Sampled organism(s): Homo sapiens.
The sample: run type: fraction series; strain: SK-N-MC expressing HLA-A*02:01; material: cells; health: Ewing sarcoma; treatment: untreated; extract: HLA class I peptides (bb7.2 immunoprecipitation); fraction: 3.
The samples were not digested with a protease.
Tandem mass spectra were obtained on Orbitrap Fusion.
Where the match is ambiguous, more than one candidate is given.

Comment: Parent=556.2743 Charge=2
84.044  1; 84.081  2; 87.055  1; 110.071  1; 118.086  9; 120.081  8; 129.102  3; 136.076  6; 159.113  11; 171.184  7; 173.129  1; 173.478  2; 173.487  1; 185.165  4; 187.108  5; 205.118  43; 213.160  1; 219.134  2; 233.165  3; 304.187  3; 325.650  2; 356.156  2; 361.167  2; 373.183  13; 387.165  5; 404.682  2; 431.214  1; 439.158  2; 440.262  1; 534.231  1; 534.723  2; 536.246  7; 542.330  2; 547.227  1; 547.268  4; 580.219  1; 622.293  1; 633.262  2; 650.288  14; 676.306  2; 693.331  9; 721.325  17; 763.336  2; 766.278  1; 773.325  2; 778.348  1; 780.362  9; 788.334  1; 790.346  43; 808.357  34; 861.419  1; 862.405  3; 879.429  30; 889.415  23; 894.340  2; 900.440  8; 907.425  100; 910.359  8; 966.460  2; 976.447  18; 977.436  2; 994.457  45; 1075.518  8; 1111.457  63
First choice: RTDYNASVSV (confident)
Molecular formula: C46H74N14O18 | Share of listed intensity explained: 73% | Bonds covered: 7 of 9 | From protein: Heterogeneous nuclear ribonucleoprotein K (HNRNPK, P61978) | Observed mass: 1110.534 Da | Residues the ladder does not order: R1-D3
Peak assignments:
84.044  1 "none"; 84.081  2 "none"; 87.055  1 "immonium N"; 110.071  1 "none"; 118.086  9 "y1"; 120.081  8 "none"; 129.102  3 "none"; 136.076  6 "immonium Y"; 159.113  11 "none"; 171.184  7 "none"; 173.129  1 "none"; 173.478  2 "none"; 173.487  1 "none"; 185.165  4 "none"; 187.108  5 "y2-H2O"; 205.118  43 "y2"; 213.160  1 "none"; 219.134  2 "none"; 233.165  3 "none"; 304.187  3 "y3"; 325.650  2 "b5^2"; 356.156  2 "b3-NH3"; 361.167  2 "b6^2"; 373.183  13 "b3"; 387.165  5 "none"; 404.682  2 "b7^2"; 431.214  1 "none"; 439.158  2 "none"; 440.262  1 "none"; 534.231  1 "none"; 534.723  2 "none"; 536.246  7 "b4"; 542.330  2 "none"; 547.227  1 "none"; 547.268  4 "parent-H2O^2"; 580.219  1 "none"; 622.293  1 "a5"; 633.262  2 "b5-NH3"; 650.288  14 "b5"; 676.306  2 "none"; 693.331  9 "a6"; 721.325  17 "b6"; 763.336  2 "none"; 766.278  1 "none"; 773.325  2 "none"; 778.348  1 "none"; 780.362  9 "a7"; 788.334  1 "none"; 790.346  43 "b7-H2O"; 808.357  34 "b7"; 861.419  1 "none"; 862.405  3 "none"; 879.429  30 "a8"; 889.415  23 "b8-H2O"; 894.340  2 "none"; 900.440  8 "none"; 907.425  100 "b8"; 910.359  8 "none"; 966.460  2 "a9"; 976.447  18 "b9-H2O"; 977.436  2 "b9-NH3"; 994.457  45 "b9"; 1075.518  8 "none"; 1111.457  63 "none"